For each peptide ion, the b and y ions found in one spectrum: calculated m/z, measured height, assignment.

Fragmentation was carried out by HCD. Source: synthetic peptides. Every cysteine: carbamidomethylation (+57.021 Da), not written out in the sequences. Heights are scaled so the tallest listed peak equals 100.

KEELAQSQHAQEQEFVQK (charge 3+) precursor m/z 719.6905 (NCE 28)
147.113	28	y1
258.145	47	b2
275.171	38	y2
374.240	20	y3
387.187	11	b3
500.271	12	b4
521.308	21	y4
526.262	48	b9^2+
553.777	4	y9^2+
561.781	38	b10^2+
571.309	11	b5
622.307	25	y10^2+
625.810	26	b11^2+
650.351	10	y5
686.336	4	y11^2+
690.331	31	b12^2+
699.367	15	b6
729.852	26	y12^2+
754.360	19	b13^2+
778.409	16	y6
786.399	5	b7
793.882	22	y13^2+
818.882	72	b14^2+
829.400	53	y14^2+
885.942	38	y15^2+
892.416	60	b15^2+
907.452	26	y7
914.458	23	b8
941.950	74	b16^2+
950.463	79	y16^2+
1005.979	40	b17^2+
1014.985	100	y17^2+
1035.510	42	y8
1051.517	10	b9
1106.548	32	y9
1243.607	9	y10

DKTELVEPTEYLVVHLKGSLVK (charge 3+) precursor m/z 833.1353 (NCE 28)
147.113	32	y1
244.129	43	b2
246.181	18	y2
345.177	22	b3
474.219	14	b4
490.816	12	y9^2+
540.350	11	y10^2+
587.304	26	b5
686.372	27	b6
815.415	26	b7
841.996	100	y15^2+
881.557	24	y8
906.517	67	y16^2+
956.051	57	y17^2+
980.625	21	y9
1012.593	39	y18^2+
1077.115	36	y19^2+
1079.693	15	y10
1127.638	73	y20^2+

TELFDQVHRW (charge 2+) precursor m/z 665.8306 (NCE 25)
205.097	6	y1
231.098	94	b2
344.182	47	b3
361.198	47	y2
491.250	6	b4
494.243	29	y7^2+
498.257	53	y3
550.785	100	y8^2+
563.786	59	b9^2+
597.326	24	y4
606.277	18	b5
615.307	18	y9^2+
725.384	35	y5
734.336	6	b6
833.404	12	b7
840.411	65	y6
970.463	24	b8
987.480	76	y7
1100.564	47	y8

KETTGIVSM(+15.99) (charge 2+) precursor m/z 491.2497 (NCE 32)
166.053	82	y1
253.085	100	y2
258.145	7	b2
352.154	9	y3
359.193	5	b3
460.240	2	b4
517.262	7	b5
630.346	30	b6
729.414	21	b7
816.446	8	b8

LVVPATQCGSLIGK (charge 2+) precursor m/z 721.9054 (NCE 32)
147.113	5	y1
204.134	23	y2
213.160	100	b2
312.228	8	b3
317.218	7	y3
430.302	2	y4
482.250	1	y9^2+
517.334	2	y5
566.295	99	y11^2+
574.356	7	y6
615.829	20	y12^2+
734.387	13	y7
862.445	6	y8
963.493	20	y9
1034.530	13	y10
1131.583	75	y11
1230.651	8	y12

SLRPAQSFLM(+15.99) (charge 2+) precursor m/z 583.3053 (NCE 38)
166.053	100	y1
201.123	7	b2
279.137	38	y2
327.190	3	b6^2+
357.224	27	b3
370.706	5	b7^2+
525.314	9	b5
653.373	21	b6
740.405	43	b7
887.473	41	b8
1000.557	9	b9

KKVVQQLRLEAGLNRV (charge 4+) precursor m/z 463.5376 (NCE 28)
118.086	2	y1
129.102	8	b2^2+
228.171	4	b4^2+
251.161	10	y4^2+
274.187	2	y2
279.672	8	y5^2+
292.200	4	b5^2+
315.190	6	y6^2+
388.230	100	y3
408.259	17	b10^3+
431.938	10	b11^3+
450.945	8	b12^3+
466.272	4	y12^3+
501.314	31	y4
514.304	21	y9^2+
547.364	2	b9^2+
558.336	50	y5
570.846	62	y10^2+
575.016	17	y15^3+
611.885	25	b10^2+
629.373	19	y6
634.875	83	y11^2+
647.404	12	b11^2+
675.914	44	b12^2+
698.905	12	y12^2+

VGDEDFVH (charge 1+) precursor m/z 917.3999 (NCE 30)
156.077	100	y1
255.145	61	y2
272.124	9	b3
401.167	7	b4
402.214	26	y3
516.194	34	b5
517.241	16	y4
646.283	14	y5
663.262	67	b6
762.330	21	b7
818.332	9	y7